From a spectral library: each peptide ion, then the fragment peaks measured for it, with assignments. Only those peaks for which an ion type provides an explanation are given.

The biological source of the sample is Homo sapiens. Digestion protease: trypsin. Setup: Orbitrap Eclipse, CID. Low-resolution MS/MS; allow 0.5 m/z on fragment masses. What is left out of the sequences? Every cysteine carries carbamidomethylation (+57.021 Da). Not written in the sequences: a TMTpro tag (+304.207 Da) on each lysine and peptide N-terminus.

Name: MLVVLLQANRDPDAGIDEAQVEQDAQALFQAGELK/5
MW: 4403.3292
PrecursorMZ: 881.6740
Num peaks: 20
451.36 100 y1
452.30 22 y1 M+1
564.43 90 y2
565.42 22 y2 M+1
693.46 21 y3
722.09 29 b10^2
750.50 51 y4
751.49 20 y4 M+1
779.64 56 b11^2
821.48 15 y5
828.25 30 b12^2
921.24 50 b14^2
926.69 28 y14^2
949.84 46 b15^2 or y6
1006.31 58 b16^2
1063.82 21 b17^2
1128.30 23 b18^2
1163.88 31 b19^2
1227.86 19 b20^2
1277.52 26 b21^2
Conf.: very high, 99%

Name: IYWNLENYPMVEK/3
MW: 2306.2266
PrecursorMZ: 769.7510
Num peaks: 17
451.32 25 y1
452.30 5 y1 M+1
454.38 34 y5^2
535.93 7 y6^2
580.38 33 y2
619.61 9 b7^2
657.38 9 y8^2
679.43 10 y3
701.05 100 b8^2
815.12 9 b10^2
864.65 30 b11^2
907.56 43 y5
908.53 18 y5 M+1
929.16 12 b12^2
994.58 5 b5
1400.72 23 b8
1401.72 14 b8 M+1
Conf.: very high, 99%

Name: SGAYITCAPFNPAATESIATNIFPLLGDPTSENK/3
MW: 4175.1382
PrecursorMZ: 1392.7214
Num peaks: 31
683.38 4 b4
738.07 17 y11^2
796.52 8 b5
811.73 15 y12^2
897.48 5 b6
979.57 20 y6
980.52 11 y6 M+1
1057.57 7 b7
1069.68 6 b18-H2O^2
1094.61 9 y7
1128.59 33 b8
1129.53 19 b8 M+1
1151.60 47 y8
1152.59 26 y8 M+1
1264.65 11 y9
1265.67 7 y9 M+1
1278.50 100 b22^2
1346.04 12 y23^2
1352.08 22 b23^2
1372.74 4 b10
1474.84 43 y11
1475.84 39 y11 M+1
1486.75 15 b11
1513.63 11 b26^2
1525.19 15 y26^2
1621.88 28 y12
1622.89 31 y12 M+1
1654.81 4 b13
1655.84 4 b13 M+1
1725.89 5 b14
1726.86 6 b14 M+1
Conf.: very high, 99%

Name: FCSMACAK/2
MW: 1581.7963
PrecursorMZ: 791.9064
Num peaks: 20
424.25 14 a1
451.23 64 y1
452.19 67 b1
522.33 40 y2
612.30 20 b2
682.28 59 y3
699.29 20 b3
753.37 70 y4
754.26 15 y4 M+1
782.96 56 p-H2O^2
830.43 43 b4
831.41 20 b4 M+1
884.43 37 y5
901.34 67 b5
902.42 15 b5 M+1
971.41 34 y6
1033.34 18 a6
1061.38 51 b6
1062.36 16 b6 M+1
1131.44 100 y7
Conf.: very high, 99%